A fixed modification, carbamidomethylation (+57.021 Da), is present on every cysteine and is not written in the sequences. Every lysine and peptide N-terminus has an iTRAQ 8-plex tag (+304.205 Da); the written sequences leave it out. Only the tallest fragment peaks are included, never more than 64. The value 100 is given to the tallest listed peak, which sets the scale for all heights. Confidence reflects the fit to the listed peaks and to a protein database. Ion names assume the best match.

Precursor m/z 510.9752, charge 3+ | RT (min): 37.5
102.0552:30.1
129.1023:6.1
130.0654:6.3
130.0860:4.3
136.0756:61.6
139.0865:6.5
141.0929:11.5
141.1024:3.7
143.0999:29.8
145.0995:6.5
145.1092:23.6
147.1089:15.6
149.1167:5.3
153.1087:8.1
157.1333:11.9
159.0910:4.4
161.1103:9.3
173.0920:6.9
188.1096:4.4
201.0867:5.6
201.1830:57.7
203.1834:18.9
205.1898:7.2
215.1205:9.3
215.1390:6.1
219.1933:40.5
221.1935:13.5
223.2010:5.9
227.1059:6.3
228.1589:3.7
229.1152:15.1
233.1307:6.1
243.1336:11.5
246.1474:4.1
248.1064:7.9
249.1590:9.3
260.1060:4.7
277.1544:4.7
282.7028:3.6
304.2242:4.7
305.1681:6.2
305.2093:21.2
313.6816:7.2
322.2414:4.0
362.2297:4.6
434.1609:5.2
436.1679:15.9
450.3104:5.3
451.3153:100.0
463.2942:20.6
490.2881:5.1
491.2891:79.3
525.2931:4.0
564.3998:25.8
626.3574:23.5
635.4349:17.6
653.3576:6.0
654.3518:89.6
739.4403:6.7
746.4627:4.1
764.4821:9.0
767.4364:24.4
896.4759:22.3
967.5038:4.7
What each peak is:
| m/z | ion |
|---|---|
| 451.3153 | y1 |
| 564.3998 | y2 |
| 282.7028 | y2²⁺ |
| 635.4349 | y3 |
| 764.4821 | y4 |
| 491.2891 | b1 |
| 654.3518 | b2 |
| 767.4364 | b3 |
| 896.4759 | b4 |
| 746.4627 | y4-H2O |
| 463.2942 | a1 |
| 626.3574 | a2 |
| 739.4403 | a3 |
| 173.0920 | internal-EA-CO |
| 201.0867 | internal-EA |
| 215.1390 | internal-IE-CO |
| 243.1336 | internal-IE |
| 249.1590 | internal-YI-CO |
| 277.1544 | internal-YI |
| 102.0552 | Imm-E |
| 136.0756 | Imm-Y |
| 159.0910 | Imm-W |
| 305.2093 | tag ion |
Likeliest peptide: WYIEALK 0.99
Monoisotopic mass: 1529.9067 Da | Precursor error: -1.9 ppm | Neutral mass: 1529.904 Da

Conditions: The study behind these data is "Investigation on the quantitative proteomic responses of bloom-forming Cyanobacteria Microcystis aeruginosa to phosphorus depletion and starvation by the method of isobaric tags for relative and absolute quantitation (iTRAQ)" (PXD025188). The sample originates from Microcystis aeruginosa. Conditions of this sample: strain: FACHB-905; material: cells; medium: BG-11 with varied phosphorus; time: 7 days; mixed conditions: phosphorus 5.4 mg/L (2 replicates), 0.054 mg/L (3 replicates), 0 mg/L (3 replicates); fraction: SCX fraction 7. Proteolysis was carried out with trypsin. The mass spectrometer used was Q Exactive HF, with HCD as the fragmentation method.